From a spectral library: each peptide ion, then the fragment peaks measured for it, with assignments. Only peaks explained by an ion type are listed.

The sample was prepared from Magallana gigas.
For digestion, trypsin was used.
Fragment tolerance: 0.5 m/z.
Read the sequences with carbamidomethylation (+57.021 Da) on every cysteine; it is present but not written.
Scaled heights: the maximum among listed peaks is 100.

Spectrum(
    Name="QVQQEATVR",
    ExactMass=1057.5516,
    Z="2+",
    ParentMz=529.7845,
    productMz=[832.38,831.38,704.33,703.35,667.28,597.25,596.25,576.26,575.34,520.86,467.21,447.28,446.29,416.28,375.28,356.20,339.17,274.25,175.08],
    height=[2,4,2,6,3,2,5,1,4,100,2,1,6,3,7,1,5,2,2],
    label=["y7 iso1","y7","y6 iso1","y6","b6-NH3","b5-NH3 iso1","b5-NH3","y5 iso1","y5","precursor-H2O^2","b4-NH3","y4 iso1","y4","y7^2","y3","b3","b3-NH3","y2","y1"]
)
Posterior probability: 99%